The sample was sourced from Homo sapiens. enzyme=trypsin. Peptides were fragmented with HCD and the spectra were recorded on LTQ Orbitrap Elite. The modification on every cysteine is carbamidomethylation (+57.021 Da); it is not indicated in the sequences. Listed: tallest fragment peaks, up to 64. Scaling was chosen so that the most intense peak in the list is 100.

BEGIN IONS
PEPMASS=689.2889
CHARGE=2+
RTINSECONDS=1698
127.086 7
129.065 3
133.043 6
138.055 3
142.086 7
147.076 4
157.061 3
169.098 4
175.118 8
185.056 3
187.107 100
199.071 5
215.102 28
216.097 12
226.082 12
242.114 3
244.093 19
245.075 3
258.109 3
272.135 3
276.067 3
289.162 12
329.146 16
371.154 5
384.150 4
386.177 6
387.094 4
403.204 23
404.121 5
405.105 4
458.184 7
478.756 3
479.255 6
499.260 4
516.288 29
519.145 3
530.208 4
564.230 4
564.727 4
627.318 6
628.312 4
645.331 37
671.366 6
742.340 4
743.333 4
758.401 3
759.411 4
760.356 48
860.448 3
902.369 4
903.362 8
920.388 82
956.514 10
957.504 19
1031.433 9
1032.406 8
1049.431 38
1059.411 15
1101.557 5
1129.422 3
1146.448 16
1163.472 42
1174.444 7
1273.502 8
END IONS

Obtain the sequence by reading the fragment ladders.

In neutral form, the 2+ precursor at m/z 689.2889 has a mass of 1376.563 Da.

Reading from the C-terminal end, the y series starts at water plus a proton (19.018):
y1 175.118: +156.100 = R
y2 289.162: +114.044 = N
y3 403.204: +114.042 = N
y4 516.288: +113.084 = L/I
y5 645.331: +129.043 = E
y6 760.356: +115.025 = D
y7 920.388: +160.032 = C(+57.02)
y8 1049.431: +129.043 = E
y9 1163.472: +114.041 = N
Whole peptide (MH+) minus the last y ion: 214.10 = a gap (could be D + V, in either order)

Here is the b series, read from the N-terminus and starting from a proton (1.007):
b2 215.102: +214.095 = a gap (could be D + V, in either order)
b3 329.146: +114.044 = N
b4 458.184: +129.038 = E

These steps get as far as (214.095 Da)NECDELNNR, leaving the gaps open. L = Leu or Ile.

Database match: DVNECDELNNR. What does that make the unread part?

DV accounts for the 214.095 gap (calc. 214.095).
Its calculated mass is 1376.563 Da, and the precursor gives 1376.563.

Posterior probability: 99%
Explained peaks: y1 +R (175.118) | y2 +N (289.162) | y3 +N (403.204) | y4 +L (516.288) | y5 +E (645.331) | y6 +D (760.356) | y7 +C (920.388) | y8 +E (1049.431) | y9 +N (1163.472) | b2 +DV (215.102) | b3 +N (329.146) | b4 +E (458.184) | y2-NH3 (272.135) | y3-NH3 (386.177) | y4-NH3 (499.260) | y5-H2O (627.318) | y6-H2O (742.340) | y6-NH3 (743.333) | y7-NH3 (903.362) | y8-NH3 (1032.406) | y9-NH3 (1146.448) | a2 (187.107) | NE-CO internal (216.097) | NE-H2O internal (226.082) | NE internal (244.093) | DE internal (245.075) | CD internal (276.067) | ECD-H2O internal (387.094) | NEC internal (404.121) | ECD internal (405.105) | C(cam) immonium (133.043)